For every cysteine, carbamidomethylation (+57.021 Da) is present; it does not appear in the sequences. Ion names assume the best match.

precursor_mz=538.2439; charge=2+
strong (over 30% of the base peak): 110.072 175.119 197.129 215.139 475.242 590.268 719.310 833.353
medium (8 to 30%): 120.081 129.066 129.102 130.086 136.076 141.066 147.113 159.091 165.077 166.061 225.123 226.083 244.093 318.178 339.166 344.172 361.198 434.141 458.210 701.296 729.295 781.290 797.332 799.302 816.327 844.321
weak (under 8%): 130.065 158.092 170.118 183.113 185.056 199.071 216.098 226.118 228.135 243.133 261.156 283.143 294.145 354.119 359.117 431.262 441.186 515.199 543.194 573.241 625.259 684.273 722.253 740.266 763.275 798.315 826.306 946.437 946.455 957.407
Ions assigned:
| m/z | ion |
|---|---|
| 175.119 | y1 |
| 361.198 | y2 |
| 475.242 | y3 |
| 590.268 | y4 |
| 719.310 | y5 |
| 833.353 | y6 |
| 946.437 | y7 |
| 243.133 | b2 |
| 158.092 | y1-NH3 |
| 344.172 | y2-NH3 |
| 458.210 | y3-NH3 |
| 573.241 | y4-NH3 |
| 701.296 | y5-H2O |
| 816.327 | y6-NH3 |
| 225.123 | b2-H2O |
| 339.166 | b3-H2O |
| 215.139 | a2 |
| 216.098 | internal NE-CO |
| 226.083 | internal NE-H2O |
| 228.135 | internal LN |
| 244.093 | internal NE |
| 359.117 | internal NED |
| 159.091 | imm. W |
Sequences that fit:
1. ELNEDNWR | very strong
Chemical formula: C45H66N14O17; Precursor error: +0.2 ppm; Backbone bonds with an ion: 7 of 7; Residues whose order the peaks leave open: none

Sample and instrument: Species listed for the study: Spodoptera frugiperda and Trichoplusia ni. The proteins underwent trypsin digestion. These are deconvoluted peaks, so an ion of higher charge, the precursor included, can appear at its 1+ m/z.